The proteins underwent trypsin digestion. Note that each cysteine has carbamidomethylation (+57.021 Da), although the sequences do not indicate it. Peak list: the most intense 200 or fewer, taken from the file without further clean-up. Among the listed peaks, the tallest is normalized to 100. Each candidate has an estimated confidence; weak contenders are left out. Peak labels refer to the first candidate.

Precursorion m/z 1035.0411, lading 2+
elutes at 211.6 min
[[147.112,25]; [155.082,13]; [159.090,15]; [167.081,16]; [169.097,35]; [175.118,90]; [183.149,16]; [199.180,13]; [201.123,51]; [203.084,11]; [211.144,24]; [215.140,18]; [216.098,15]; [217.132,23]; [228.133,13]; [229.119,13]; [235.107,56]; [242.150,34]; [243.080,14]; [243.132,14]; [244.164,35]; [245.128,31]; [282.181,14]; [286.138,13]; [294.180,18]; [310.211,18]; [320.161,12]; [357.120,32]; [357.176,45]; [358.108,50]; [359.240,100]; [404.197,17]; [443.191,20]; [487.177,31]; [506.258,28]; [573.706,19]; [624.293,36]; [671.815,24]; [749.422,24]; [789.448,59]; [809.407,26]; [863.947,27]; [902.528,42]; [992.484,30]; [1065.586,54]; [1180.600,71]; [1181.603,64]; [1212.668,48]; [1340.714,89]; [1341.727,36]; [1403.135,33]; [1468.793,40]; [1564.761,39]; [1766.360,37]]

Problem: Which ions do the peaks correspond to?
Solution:
- 175.12: y(1) +R
- 359.24: y(3) +AL
- 789.45: y(7)
- 902.53: y(8) +I
- 1065.59: y(9) +Y
- 1212.67: y(10) +F
- 1340.71: y(11) +Q
- 1468.79: y(12) +Q
- 243.08: b(2)-NH3
- 357.12: b(3)-H2O
- 358.11: b(3)-NH3
- 1341.73: y(11) isotope

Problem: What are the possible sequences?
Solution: QMDLLQQFYITTLDALR (almost certain, 99%)

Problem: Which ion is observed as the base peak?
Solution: The peak at m/z 359.240 is assigned to y(3), which represents the last 3 residues (ALR), charge 1+.

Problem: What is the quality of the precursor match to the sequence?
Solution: theoretical_mz=1035.0404; error=+0.6 ppm.

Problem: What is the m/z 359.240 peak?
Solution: Ion: y(3). m/z: 359.240. Corresponds to the last 3 residues (ALR), charge 1+.

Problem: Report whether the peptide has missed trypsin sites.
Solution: Zero.